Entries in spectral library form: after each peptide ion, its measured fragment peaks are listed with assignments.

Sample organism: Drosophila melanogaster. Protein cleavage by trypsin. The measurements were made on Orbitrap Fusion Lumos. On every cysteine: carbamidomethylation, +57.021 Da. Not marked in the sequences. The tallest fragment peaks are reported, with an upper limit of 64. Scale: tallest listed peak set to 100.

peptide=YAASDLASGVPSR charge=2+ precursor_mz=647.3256
125.3480 : 4
129.1012 : 10
136.0753 : 28 "immonium Y"
144.1595 : 4
157.2996 : 4
178.1829 : 12
178.2212 : 11
187.1426 : 13
207.1123 : 28 "a2"
215.1391 : 7
218.1177 : 6
229.0880 : 7
235.1064 : 39 "b2"
247.5506 : 6
306.1463 : 10 "b3"
332.6408 : 7
359.2020 : 38 "y3"
468.7066 : 11
469.2197 : 7
515.2839 : 14 "y5"
520.2339 : 9
602.3248 : 32 "y6"
602.3339 : 19
624.8033 : 9
673.3628 : 57 "y7"
674.3515 : 10
676.8301 : 13
694.3345 : 10
724.3405 : 11
786.4495 : 19 "y8"
786.4638 : 12
787.4258 : 10
855.8730 : 12
901.4764 : 22 "y9"
936.4325 : 15
950.5374 : 20
988.5021 : 63 "y10"
1059.5359 : 57 "y11"
1060.5543 : 10
1727.7927 : 100
Conf.: 99%

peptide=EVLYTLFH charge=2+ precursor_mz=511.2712
110.1624 : 5
120.0808 : 18 "immonium F"
136.0746 : 45 "immonium Y"
152.9171 : 7
155.0267 : 8
156.0760 : 70 "y1"
178.1778 : 13
183.1122 : 41
201.1227 : 97 "a2"
219.1482 : 19
229.1181 : 34 "b2"
249.1607 : 19 "int LY-CO"
277.1542 : 11 "int LY"
303.1446 : 83 "y2"
324.1848 : 16
360.1926 : 22 "int LYT-H2O"
378.2020 : 15 "int LYT"
388.2049 : 16 "y6-H2O++"
416.2264 : 31 "y3"
517.2733 : 100 "y4"
518.2877 : 23
620.3523 : 21
680.3431 : 79 "y5"
681.3622 : 33
739.5010 : 16
793.4331 : 93 "y6"
Conf.: 99%